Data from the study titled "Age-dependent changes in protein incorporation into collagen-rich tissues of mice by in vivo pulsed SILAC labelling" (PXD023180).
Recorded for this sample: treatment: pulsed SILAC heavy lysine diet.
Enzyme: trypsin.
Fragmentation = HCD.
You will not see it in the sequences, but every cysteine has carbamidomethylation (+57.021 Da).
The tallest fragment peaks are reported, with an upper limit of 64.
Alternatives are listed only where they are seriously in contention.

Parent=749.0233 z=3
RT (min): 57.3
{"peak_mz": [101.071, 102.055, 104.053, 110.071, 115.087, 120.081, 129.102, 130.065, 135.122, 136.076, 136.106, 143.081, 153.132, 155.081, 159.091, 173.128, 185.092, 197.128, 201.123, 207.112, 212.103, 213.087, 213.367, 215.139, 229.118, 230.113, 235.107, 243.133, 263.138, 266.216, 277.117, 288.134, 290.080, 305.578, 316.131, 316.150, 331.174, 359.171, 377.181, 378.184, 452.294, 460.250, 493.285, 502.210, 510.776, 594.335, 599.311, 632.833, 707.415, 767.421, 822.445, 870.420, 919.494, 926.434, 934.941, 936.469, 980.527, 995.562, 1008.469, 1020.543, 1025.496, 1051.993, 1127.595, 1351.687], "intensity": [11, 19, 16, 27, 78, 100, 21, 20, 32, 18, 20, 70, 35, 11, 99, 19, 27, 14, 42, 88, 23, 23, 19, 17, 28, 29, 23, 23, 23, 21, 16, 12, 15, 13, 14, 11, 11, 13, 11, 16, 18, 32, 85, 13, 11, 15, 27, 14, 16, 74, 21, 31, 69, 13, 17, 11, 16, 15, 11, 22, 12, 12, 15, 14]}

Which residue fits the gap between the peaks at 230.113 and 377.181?
Taking the difference yields 147.068, in agreement with phenylalanine (F), residue mass 147.068.

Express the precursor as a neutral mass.
The expression (m/z − 1.00728) × 3 evaluates to 2244.048 Da.

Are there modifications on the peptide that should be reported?
Yes. Modification list: a heavy SILAC label on K19.

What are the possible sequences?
{"AASFECEVSHFNVPSMWLK(+6.02)": "confident"}

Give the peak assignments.
120.081: Imm-F, 159.091: Imm-W, 207.112: internal-SF-CO, 115.087: a2, 767.421: y6, 143.081: b2, 201.123: internal-EV-CO, 153.132: y1, 135.122: y1-H2O, 870.420: y14++, 230.113: b3, 229.118: internal-EV, 110.071: Imm-H, 185.092: internal-PS, 235.107: internal-SF, 212.103: b3-H2O, 266.216: y2, 136.106: y1-NH3, 102.055: Imm-E, 452.294: y3, 934.941: y15++, 277.117: internal-FE, 104.053: Imm-M, 980.527: y8, 290.080: internal-EC, 1127.595: y9, 1351.687: y11, 316.131: internal-PSM, 632.833: y10++, 197.128: internal-VP, 359.171: b4-H2O, 926.434: y15-NH3++, 502.210: internal-PSMW, 1051.993: y17++, 377.181: b4, 1008.469: y16++, 316.150: internal-EVS

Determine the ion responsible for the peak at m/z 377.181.
m/z 377.181 corresponds to b4, i.e. the first 4 residues (AASF), charge 1+.